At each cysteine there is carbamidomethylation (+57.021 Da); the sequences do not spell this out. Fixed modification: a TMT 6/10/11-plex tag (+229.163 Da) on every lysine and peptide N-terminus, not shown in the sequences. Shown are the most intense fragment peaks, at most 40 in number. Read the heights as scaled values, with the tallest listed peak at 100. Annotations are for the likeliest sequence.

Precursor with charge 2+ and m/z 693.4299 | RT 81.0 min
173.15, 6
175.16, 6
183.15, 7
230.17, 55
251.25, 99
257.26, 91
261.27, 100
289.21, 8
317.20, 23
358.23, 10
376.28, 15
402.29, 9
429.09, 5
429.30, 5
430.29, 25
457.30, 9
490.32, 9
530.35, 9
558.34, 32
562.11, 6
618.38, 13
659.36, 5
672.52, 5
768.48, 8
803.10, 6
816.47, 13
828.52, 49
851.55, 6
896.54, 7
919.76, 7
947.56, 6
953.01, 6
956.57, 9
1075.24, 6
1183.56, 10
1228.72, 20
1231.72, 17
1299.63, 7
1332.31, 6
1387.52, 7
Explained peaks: 230.17 [cleaved tag]; 828.52 [y5]; 558.34 [b3]; 430.29 [b2]; 317.20 [b1]; 376.28 [y1]; 618.38 [y3]; 530.35 [a3]; 402.29 [a2]; 956.57 [y6]; 490.32 [y2]; 289.21 [a1]; 768.48 [b5]; 896.54 [b6]
Matches:
1) SIQPIQNK (99%)
Mods: only the fixed ones
Calculated monoisotopic mass: 1384.8444 Da
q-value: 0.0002
Neutral mass: 1384.845 Da
Order not shown by the fragments: P4-I5

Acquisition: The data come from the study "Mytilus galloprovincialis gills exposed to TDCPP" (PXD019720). The sample material stems from Mytilus galloprovincialis. Protease used: trypsin. What were the spectra measured on? LTQ Orbitrap Elite.